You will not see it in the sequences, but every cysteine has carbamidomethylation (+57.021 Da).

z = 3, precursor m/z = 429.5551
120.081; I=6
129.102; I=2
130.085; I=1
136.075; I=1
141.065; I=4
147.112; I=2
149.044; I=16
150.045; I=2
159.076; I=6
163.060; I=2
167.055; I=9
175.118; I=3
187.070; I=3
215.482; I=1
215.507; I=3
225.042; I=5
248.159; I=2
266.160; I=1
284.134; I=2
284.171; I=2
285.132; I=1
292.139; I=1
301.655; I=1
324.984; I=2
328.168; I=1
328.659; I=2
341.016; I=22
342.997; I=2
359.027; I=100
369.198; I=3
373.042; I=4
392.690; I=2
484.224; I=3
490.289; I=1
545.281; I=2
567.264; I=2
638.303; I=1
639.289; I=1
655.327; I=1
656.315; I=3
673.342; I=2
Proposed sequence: RHGTDMVIETK [60%] / anything else [40%]
Measured neutral mass: 1285.643 Da
What each peak is:
120.081; I=6 <?>
129.102; I=2 <y1-H2O>
130.085; I=1 <y1-NH3>
136.075; I=1 <?>
141.065; I=4 <?>
147.112; I=2 <y1>
149.044; I=16 <?>
150.045; I=2 <?>
159.076; I=6 <?>
163.060; I=2 <?>
167.055; I=9 <?>
175.118; I=3 <?>
187.070; I=3 <?>
215.482; I=1 <?>
215.507; I=3 <?>
225.042; I=5 <?>
248.159; I=2 <y2>
266.160; I=1 <?>
284.134; I=2 <b5++>
284.171; I=2 <?>
285.132; I=1 <?>
292.139; I=1 <?>
301.655; I=1 <?>
324.984; I=2 <?>
328.168; I=1 <?>
328.659; I=2 <?>
341.016; I=22 <?>
342.997; I=2 <?>
359.027; I=100 <?>
369.198; I=3 <?>
373.042; I=4 <?>
392.690; I=2 <?>
484.224; I=3 <?>
490.289; I=1 <y4>
545.281; I=2 <?>
567.264; I=2 <b5>
638.303; I=1 <?>
639.289; I=1 <?>
655.327; I=1 <?>
656.315; I=3 <?>
673.342; I=2 <?>

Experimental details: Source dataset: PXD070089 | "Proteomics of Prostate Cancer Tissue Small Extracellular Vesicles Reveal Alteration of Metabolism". Organism of origin: Mus musculus. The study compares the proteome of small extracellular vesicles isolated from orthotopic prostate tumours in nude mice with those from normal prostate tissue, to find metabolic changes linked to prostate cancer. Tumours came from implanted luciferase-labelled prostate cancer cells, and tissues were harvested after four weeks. Recorded for this sample: material: prostate tissue small extracellular vesicles; extract: ultracentrifugation with iodixanol density cushion. Protease: trypsin. Instrument: Q Exactive HF; fragmentation: HCD.